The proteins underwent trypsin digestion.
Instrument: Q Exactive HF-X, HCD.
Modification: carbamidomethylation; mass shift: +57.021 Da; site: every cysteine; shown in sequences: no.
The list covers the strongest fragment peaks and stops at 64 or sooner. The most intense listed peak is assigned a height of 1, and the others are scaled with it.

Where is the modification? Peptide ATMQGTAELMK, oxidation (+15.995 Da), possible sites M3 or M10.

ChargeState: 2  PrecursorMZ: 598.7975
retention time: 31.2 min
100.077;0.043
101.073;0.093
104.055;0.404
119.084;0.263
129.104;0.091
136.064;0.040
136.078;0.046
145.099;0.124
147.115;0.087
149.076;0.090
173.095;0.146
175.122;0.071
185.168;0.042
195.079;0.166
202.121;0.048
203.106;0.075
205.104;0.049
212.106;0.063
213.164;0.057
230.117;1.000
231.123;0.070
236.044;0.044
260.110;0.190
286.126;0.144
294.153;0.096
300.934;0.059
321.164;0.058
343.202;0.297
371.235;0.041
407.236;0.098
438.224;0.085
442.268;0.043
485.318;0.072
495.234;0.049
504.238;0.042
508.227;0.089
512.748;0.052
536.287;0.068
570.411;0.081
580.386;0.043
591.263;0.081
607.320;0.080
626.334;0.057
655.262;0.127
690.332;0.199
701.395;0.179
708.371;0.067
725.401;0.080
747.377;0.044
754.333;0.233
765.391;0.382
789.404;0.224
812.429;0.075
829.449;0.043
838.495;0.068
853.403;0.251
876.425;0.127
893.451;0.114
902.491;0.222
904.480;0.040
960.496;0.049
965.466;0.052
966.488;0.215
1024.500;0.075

The answer is M10, corresponding to ATMQGTAELM[Oxidation]K. Evidence: y3 at 407.236, y7 at 765.391 and y8 at 893.451. Fits M10. Does not fit M3.

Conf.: very high, 99%
Assigned peaks: 147.115 y1 | 294.153 y2 | 407.236 y3 | 536.287 y4 | 607.320 y5 | 708.371 y6 | 765.391 y7 | 893.451 y8 | 1024.500 y9 | 512.748 y9++ | 173.095 b2 | 129.104 y1-H2O | 701.395 y7-CH4SO | 747.377 y7-H2O | 829.449 y8-CH4SO | 876.425 y8-NH3 | 438.224 y8-H2O++ | 960.496 y9-CH4SO | 504.238 y9-NH3++ | 286.126 b3-H2O | 145.099 a2 | 101.073 Q immonium | 104.055 M immonium
Probable second peptide in the scan: TQIVVM[Oxidation]GM[Oxidation]ER [z=2] - 175.122 y1 | 230.117 b2 | 343.202 b3 | 508.227 y4 | 655.262 y5 | 754.333 y6 | 853.403 y7 | 966.488 y8